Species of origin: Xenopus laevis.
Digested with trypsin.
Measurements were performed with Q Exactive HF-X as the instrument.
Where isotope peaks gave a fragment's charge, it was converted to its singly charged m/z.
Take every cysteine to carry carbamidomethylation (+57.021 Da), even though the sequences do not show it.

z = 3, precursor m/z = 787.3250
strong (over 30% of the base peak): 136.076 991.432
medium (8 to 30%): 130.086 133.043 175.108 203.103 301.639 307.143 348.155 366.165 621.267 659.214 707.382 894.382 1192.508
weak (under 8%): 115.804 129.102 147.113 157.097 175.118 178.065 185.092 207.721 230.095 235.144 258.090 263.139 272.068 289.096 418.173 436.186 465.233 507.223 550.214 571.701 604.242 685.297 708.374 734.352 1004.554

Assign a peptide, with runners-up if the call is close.
TTYVDGDQCQSNPCINAECK, 99%

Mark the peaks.
y1 (147.11); y2 (307.14); y3 (436.19); y4 (507.22); y5 (621.27); y6 (734.35); y7 (894.38); y8 (991.43); y10 (1192.51); b2 (203.10); b3 (366.17); b4 (465.23); y1-H2O (129.10); y1-NH3 (130.09); y3-H2O (418.17); y5-NH3 (604.24); b2-H2O (185.09); b3-H2O (348.16); a2 (175.11); int(PC-CO) (230.10); int(YV-CO) (235.14); int(PC) (258.09); int(YV) (263.14); int(QC) (289.10); int(PCINAE) (685.30); immonium C(cam) (133.04); immonium Y (136.08)

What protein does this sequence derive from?
Vitamin K-dependent protein C (proc.L, A0A8J0VAB2), residues 96 to 115 (shared; other genes: 1).

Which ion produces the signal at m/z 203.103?
m/z 203.103, ion b2, the first 2 residues (TT), charge 1+.

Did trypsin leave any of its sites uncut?
No, none.